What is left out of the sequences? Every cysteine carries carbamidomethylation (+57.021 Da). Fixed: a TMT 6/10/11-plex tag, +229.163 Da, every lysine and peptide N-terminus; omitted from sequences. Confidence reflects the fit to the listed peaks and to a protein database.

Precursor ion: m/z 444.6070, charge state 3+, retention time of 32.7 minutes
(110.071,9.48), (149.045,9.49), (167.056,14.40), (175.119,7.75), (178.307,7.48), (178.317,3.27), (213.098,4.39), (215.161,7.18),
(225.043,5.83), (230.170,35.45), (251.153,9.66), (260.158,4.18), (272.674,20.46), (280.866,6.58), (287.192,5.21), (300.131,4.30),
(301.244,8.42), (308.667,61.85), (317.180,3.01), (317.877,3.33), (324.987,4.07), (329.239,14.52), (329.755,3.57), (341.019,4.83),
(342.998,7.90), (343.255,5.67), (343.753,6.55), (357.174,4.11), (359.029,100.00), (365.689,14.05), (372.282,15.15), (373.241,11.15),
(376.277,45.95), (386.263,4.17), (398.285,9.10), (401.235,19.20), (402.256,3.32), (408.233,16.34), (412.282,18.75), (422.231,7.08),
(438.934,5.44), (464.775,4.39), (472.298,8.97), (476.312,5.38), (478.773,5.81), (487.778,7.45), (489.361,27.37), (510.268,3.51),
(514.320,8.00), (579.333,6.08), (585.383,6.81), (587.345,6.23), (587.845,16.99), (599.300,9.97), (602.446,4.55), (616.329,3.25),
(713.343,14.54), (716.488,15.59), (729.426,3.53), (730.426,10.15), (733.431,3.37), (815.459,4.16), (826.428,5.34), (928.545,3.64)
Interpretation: RDDNLLK
Confidence: 99%
Could also be: none in contention
Modifications: only the fixed ones | Chemical formula: C52[13C]8H104N14[15N]2O17 | Theoretical neutral mass: 1330.7974 Da | Error: +1.3 ppm | Bond coverage: 5 of 6 | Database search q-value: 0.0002 | Precursor neutral mass: 1330.799 Da | Order not fixed by the main ion series: R1-D2
Fragment annotation: intact tag (230.170); b2^2 (251.153); b3^2 (308.667); b4-17^2 (357.174); b4^2 (365.689); y1 (376.277); b5^2 (422.231); precursor-17^3 (438.934); y6-18^2 (464.775); b6^2 (478.773); y2 (489.361); b3-17 (599.300); y3 (602.446); b3 (616.329); b4-17 (713.343); y4 (716.488); b5-17 (826.428)

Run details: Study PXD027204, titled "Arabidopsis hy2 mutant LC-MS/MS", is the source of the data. Species sampled: Arabidopsis thaliana. Conditions of this sample: strain: Col-4; material: seedlings; genotype: wild type; medium: half-strength Murashige and Skoog, 1% sucrose, agar; fraction: 5. The proteins underwent trypsin digestion. Spectra from Orbitrap Fusion Lumos, fragmentation method HCD.